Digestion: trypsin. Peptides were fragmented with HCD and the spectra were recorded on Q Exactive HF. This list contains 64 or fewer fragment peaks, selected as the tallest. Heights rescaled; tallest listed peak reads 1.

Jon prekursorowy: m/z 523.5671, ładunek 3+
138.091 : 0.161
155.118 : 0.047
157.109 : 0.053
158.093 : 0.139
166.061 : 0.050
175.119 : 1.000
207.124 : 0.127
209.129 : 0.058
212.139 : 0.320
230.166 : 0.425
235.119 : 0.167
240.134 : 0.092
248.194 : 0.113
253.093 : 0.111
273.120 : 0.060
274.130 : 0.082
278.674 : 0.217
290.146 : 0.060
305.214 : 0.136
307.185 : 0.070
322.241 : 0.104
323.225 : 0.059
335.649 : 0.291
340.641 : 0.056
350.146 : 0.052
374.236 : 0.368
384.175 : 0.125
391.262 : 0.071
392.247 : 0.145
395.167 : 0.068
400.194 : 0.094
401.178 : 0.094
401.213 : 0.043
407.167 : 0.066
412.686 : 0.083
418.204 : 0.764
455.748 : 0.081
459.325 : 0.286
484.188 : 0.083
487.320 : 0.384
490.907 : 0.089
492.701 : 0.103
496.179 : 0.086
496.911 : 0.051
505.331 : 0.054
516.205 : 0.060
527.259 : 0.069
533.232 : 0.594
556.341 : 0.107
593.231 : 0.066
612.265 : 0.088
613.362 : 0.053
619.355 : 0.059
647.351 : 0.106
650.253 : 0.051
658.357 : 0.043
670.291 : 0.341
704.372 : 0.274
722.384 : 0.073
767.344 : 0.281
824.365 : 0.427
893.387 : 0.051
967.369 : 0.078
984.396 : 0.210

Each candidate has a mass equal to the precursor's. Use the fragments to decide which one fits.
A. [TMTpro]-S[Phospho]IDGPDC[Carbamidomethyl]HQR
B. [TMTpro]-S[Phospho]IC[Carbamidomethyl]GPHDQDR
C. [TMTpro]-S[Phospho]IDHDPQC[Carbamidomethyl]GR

Candidate B. b and y ions that find a matching peak: 3 for A, 12 for B and 3 for C.

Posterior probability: 0.99
Fragment assignments: 175.119 = y(1) | 290.146 = y(2) | 418.204 = y(3) | 533.232 = y(4) | 670.291 = y(5) | 335.649 = y(5)²⁺ | 767.344 = y(6) | 384.175 = y(6)²⁺ | 824.365 = y(7) | 412.686 = y(7)²⁺ | 984.396 = y(8) | 492.701 = y(8)²⁺ | 157.109 = y(1)-H2O | 158.093 = y(1)-NH3 | 273.120 = y(2)-NH3 | 400.194 = y(3)-H2O | 401.178 = y(3)-NH3 | 516.205 = y(4)-NH3 | 967.369 = y(8)-NH3 | 484.188 = y(8)-NH3²⁺ | 487.320 = b(2)-H3PO4 | 647.351 = b(3)-H3PO4 | 704.372 = b(4)-H3PO4 | 527.259 = b(7)-H3PO4²⁺ | 490.907 = parent-H3PO4³⁺ | 207.124 = PH-CO internal | 235.119 = PH internal | 253.093 = HD internal | 350.146 = PHD internal | 407.167 = GPHD internal | 496.179 = HDQD internal | 593.231 = PHDQD internal | 305.214 = whole tag